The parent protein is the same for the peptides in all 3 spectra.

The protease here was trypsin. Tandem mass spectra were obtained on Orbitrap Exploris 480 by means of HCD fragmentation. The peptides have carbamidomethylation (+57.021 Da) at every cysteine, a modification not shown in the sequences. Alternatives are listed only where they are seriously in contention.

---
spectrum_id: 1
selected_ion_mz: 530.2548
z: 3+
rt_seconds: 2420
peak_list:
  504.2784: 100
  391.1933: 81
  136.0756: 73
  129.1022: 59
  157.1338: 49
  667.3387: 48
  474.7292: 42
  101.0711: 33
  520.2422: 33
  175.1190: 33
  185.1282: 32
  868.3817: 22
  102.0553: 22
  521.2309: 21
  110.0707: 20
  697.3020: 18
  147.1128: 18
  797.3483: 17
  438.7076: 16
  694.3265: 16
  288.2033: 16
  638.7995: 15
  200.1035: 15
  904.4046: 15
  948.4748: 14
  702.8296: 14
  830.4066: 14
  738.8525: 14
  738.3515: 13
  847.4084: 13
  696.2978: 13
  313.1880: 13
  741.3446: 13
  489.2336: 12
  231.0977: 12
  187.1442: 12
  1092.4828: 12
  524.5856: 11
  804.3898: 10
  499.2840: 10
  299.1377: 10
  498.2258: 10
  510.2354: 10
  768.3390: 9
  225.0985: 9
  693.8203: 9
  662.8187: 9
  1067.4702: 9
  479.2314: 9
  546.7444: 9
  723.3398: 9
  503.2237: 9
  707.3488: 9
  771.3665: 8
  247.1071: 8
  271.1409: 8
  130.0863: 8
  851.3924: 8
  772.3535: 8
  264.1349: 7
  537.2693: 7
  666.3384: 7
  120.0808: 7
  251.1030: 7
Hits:
1. EEKEKDYYLSER - 99%
Annotated peaks: y1 at 175.1190 | y3 at 391.1933 | y4 at 504.2784 | y5 at 667.3387 | y6 at 830.4066 | y8²⁺ at 537.2693 | b4-H2O at 498.2258 | b6-H2O at 741.3446 | b7-H2O at 904.4046 | b8-H2O at 1067.4702 | a1 at 102.0553 | a2 at 231.0977 | precursor-NH3³⁺ at 524.5856 | Imm-Y at 136.0756

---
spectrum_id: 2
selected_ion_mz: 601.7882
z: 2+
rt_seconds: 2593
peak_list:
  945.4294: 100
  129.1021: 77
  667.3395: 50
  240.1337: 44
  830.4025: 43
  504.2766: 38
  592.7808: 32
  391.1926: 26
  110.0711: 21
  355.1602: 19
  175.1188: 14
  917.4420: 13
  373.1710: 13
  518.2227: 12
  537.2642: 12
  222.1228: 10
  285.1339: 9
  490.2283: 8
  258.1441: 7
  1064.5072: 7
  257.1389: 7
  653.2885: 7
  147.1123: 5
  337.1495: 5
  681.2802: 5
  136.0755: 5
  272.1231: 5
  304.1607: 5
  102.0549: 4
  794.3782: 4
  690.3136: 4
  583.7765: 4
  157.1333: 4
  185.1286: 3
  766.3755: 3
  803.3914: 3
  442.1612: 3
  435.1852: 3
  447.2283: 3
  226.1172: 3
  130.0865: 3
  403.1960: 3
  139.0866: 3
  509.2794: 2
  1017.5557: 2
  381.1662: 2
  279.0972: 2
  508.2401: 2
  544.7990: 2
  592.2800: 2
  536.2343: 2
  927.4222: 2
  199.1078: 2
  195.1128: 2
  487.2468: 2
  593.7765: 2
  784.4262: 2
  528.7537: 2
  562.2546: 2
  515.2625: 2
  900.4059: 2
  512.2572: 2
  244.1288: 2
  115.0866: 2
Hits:
1. EKDYYLSER - 99%
Annotated peaks: y1 at 175.1188 | y2 at 304.1607 | y3 at 391.1926 | y4 at 504.2766 | y5 at 667.3395 | y6 at 830.4025 | y7 at 945.4294 | y8²⁺ at 537.2642 | b2 at 258.1441 | b3 at 373.1710 | b4 at 536.2343 | y4-NH3 at 487.2468 | y4-NH3²⁺ at 244.1288 | y7-H2O at 927.4222 | y8-NH3²⁺ at 528.7537 | b2-H2O at 240.1337 | b3-H2O at 355.1602 | b4-H2O at 518.2227 | b5-H2O at 681.2802 | a1 at 102.0549 | a4 at 508.2401 | precursor-H2O²⁺ at 592.7808 | internal DY at 279.0972 | internal DYY at 442.1612 | Imm-Y at 136.0755
Probably mixed in: HFNIQDAGGSR [z=2] - b2 at 285.1339 | y5 at 447.2283 | b4 at 512.2572 | y6 at 562.2546 | y7 at 690.3136 | y9 at 917.4420 | y10 at 1064.5072

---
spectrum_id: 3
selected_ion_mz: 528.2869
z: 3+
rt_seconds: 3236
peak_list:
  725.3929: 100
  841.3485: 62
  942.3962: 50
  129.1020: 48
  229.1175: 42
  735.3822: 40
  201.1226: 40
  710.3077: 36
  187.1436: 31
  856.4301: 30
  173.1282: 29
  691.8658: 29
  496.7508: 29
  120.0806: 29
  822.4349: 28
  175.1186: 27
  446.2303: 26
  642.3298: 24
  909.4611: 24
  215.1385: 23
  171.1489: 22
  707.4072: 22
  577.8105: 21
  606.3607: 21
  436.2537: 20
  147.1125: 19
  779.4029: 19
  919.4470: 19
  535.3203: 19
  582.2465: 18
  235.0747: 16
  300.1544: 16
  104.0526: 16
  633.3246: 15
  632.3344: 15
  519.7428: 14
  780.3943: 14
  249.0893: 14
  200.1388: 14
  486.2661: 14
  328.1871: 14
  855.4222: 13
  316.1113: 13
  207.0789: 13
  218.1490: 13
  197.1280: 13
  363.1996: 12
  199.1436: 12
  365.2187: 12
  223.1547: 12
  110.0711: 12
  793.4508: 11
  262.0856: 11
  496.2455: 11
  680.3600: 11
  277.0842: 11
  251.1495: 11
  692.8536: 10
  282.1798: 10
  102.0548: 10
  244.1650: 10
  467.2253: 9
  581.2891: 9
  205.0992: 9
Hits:
1. LSVETEAKPAAPVDR - 99%
Annotated peaks: y1 at 175.1186 | y4 at 486.2661 | y7 at 725.3929 | y7²⁺ at 363.1996 | y11²⁺ at 577.8105 | y12²⁺ at 642.3298 | y13²⁺ at 691.8658 | y14²⁺ at 735.3822 | b2 at 201.1226 | y12-H2O²⁺ at 633.3246 | b3-H2O at 282.1798 | a2 at 173.1282 | Imm-E at 102.0548
Probably mixed in: M[Oxidation]SDTAVAFAK [z=2] - y1 at 147.1125 | y2 at 218.1490 | b2 at 235.0747 | y3 at 365.2187 | y4 at 436.2537 | y5 at 535.3203 | y6 at 606.3607 | y7 at 707.4072 | y8 at 822.4349 | y9 at 909.4611

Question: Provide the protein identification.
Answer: Small heat shock protein (hspF, Q1MI33, Rhizobium johnstonii).

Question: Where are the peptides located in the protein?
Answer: LSVETEAKPAAPVDR (30-44), EEKEKDYYLSER (129-140), EKDYYLSER (132-140).

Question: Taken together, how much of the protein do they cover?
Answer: 27 out of 191 residues (14%).